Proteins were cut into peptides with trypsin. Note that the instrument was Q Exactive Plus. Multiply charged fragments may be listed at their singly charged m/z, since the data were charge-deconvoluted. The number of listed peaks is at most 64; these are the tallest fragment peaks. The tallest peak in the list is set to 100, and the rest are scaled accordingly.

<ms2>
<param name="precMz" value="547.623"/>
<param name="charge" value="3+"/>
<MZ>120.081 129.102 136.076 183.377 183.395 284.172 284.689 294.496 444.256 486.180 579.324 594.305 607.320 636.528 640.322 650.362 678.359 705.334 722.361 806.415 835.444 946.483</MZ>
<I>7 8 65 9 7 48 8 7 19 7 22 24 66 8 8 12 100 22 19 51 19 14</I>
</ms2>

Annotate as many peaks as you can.
y2 284.17, y4 594.31, y5 722.36, y6 835.44, b4 444.26, b5 607.32, b6 678.36, b7 806.42, y1-H2O 129.10, y5-NH3 705.33, y7-NH3 946.48, a5 579.32, a6 650.36, imm(F) 120.08, imm(Y) 136.08

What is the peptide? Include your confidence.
{"SRLSYAQLQFYHK": 0.99}

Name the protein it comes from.
ArnR1-like winged helix-turn-helix domain-containing protein (NVIE_010340, A0A060HF26), residues 32 to 44.

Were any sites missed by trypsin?
Total missed: 1 (after R2).